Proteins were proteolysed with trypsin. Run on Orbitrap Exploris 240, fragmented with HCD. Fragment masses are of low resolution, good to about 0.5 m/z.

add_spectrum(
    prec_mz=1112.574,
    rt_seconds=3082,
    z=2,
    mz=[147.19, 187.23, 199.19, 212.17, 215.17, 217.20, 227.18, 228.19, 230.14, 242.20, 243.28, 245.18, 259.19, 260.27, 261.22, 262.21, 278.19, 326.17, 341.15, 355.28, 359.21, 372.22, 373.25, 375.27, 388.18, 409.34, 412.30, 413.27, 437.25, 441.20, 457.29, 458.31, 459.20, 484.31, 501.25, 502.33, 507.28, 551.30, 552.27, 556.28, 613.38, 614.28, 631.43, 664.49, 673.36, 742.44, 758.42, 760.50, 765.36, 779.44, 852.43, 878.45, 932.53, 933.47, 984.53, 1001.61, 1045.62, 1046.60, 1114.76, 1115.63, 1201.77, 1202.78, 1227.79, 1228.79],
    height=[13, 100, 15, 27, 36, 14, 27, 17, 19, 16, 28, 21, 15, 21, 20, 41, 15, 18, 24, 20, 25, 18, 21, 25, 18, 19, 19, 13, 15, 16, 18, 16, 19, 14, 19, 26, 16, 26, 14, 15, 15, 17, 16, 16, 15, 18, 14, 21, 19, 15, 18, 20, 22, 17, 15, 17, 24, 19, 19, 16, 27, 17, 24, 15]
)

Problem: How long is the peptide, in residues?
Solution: Number of residues: 18.

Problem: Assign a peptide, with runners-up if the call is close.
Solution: TIEDNYNFLLQLEEEILK [0.99]

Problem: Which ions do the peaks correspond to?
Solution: y1 (147.19); y2 (260.27); y3 (373.25); y4 (502.33); y5 (631.43); y6 (760.50); y8 (1001.61); y9 (1114.76); y10 (1227.79); b2 (215.17); b4 (459.20); y2-H2O (242.20); y3-H2O (355.28); y4-H2O (484.31); y5-H2O (613.38); y6-H2O (742.44); y8-NH3 (984.53); b3-H2O (326.17); b4-H2O (441.20); b5-NH3 (556.28); a2 (187.23); y9 13C (1115.63); y10 13C (1228.79)